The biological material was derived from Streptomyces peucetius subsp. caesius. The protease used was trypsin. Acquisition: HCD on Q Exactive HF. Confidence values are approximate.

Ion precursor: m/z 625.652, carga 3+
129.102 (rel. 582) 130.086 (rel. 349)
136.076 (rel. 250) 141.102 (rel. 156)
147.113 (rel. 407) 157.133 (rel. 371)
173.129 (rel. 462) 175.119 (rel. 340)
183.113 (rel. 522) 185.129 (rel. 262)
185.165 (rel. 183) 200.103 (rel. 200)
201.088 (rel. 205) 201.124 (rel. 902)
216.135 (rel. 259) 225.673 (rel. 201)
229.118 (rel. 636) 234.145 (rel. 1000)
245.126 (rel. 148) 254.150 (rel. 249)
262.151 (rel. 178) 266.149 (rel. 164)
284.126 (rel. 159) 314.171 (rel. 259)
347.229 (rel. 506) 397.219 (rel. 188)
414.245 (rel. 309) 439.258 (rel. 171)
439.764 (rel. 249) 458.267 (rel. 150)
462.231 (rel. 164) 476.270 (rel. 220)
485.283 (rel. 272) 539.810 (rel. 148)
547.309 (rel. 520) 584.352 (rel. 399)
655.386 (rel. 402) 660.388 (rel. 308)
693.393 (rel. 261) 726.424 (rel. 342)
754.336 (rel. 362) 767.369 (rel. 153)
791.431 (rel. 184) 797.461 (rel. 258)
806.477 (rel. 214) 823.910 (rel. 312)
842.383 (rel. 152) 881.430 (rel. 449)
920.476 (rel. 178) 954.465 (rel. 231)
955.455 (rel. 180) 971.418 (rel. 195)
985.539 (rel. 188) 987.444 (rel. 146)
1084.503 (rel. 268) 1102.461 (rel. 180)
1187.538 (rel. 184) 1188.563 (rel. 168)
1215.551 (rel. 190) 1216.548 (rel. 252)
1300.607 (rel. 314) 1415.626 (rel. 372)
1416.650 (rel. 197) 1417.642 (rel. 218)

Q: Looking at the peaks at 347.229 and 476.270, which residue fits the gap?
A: Observed difference: 129.041. Matching residue: glutamate (E). Residue mass: 129.043.

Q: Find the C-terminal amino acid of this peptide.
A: K (lysine).

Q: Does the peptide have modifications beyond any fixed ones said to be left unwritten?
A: No, none to report.

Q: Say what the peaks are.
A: 129.102 [y1-H2O], 130.086 [y1-NH3], 147.113 [y1], 201.124 [a2], 216.135 [y2-H2O], 229.118 [b2], 234.145 [y2], 314.171 [internal-LAE], 347.229 [y3], 458.267 [y4-H2O], 476.270 [y4], 547.309 [y5], 660.388 [y6], 767.369 [y13^2], 791.431 [y7], 823.910 [y14^2], 881.430 [y15^2], 920.476 [y8], 955.455 [b8], 1084.503 [b9], 1215.551 [b10], 1216.548 [b10+i]

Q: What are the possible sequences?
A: IDLNRPMDEMLAELSK
Probability correct: 99%
Not ruled out: n/a

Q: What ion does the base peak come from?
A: m/z 234.145 represents y2, namely the last 2 residues (SK), charge 1+.

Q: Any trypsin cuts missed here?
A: The peptide contains none.

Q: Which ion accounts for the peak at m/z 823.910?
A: The identity of the m/z 823.910 peak is y14^2: the last 14 residues (LNRPMDEMLAELSK), charge 2+.